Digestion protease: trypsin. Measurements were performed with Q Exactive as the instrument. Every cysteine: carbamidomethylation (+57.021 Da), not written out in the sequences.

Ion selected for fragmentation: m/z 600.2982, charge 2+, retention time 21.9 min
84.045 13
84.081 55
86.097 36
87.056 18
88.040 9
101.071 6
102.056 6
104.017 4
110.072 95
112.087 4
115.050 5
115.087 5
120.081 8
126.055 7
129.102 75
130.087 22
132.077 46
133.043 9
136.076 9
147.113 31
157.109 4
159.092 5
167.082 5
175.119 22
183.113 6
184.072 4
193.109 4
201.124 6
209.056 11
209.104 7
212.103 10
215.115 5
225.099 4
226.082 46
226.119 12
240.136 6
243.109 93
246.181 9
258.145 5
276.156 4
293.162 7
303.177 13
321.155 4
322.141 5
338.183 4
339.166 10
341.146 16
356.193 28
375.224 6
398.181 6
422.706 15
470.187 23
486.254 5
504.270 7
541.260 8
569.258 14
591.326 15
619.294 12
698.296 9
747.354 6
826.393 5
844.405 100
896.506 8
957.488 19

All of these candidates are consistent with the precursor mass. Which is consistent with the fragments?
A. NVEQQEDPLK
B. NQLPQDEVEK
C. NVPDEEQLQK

Candidate B. The number of matched b and y ions is 1 for A, 11 for B and 1 for C.

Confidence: firm, 99%
Explained peaks:
- 84.045: immonium E-H2O
- 84.081: immonium K-NH3
- 86.097: immonium L/I
- 87.056: a1
- 88.040: immonium D
- 101.071: immonium Q
- 102.056: immonium E
- 129.102: y1-H2O
- 130.087: y1-NH3
- 147.113: y1
- 215.115: a2
- 225.099: b2-H2O
- 226.082: b2-NH3
- 226.119: PQ internal
- 243.109: b2
- 258.145: y2-H2O
- 276.156: y2
- 338.183: b3-H2O
- 339.166: b3-NH3
- 341.146: PQD internal
- 356.193: b3
- 375.224: y3
- 422.706: y7 2+
- 470.187: PQDE internal
- 486.254: y4-H2O
- 504.270: y4
- 569.258: PQDEV internal
- 619.294: y5
- 698.296: PQDEVE internal
- 747.354: y6
- 826.393: y7-H2O
- 844.405: y7
- 957.488: y8